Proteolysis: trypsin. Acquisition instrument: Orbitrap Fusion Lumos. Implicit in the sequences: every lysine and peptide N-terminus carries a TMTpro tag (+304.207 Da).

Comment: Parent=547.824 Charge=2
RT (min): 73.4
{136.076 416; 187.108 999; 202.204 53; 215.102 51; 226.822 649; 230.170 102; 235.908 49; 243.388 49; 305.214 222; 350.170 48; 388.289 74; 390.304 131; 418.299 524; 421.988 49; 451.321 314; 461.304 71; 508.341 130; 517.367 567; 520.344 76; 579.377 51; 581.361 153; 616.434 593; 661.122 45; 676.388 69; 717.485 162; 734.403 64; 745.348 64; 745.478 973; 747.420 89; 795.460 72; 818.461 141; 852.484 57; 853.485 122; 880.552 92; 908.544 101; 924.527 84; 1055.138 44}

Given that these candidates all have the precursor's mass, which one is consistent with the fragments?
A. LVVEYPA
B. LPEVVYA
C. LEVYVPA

Answer: A (LVVEYPA). Matched b and y fragment ions: 7 for A, 1 for B and 3 for C.

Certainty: 95%
Peak annotations: imm(Y) at 136.076; y2 at 187.108; intact tag at 305.214; y3 at 350.170; a1 at 390.304; b1 at 418.299; b2 at 517.367; b3 at 616.434; a4 at 717.485; b4 at 745.478; a5 at 880.552; b5 at 908.544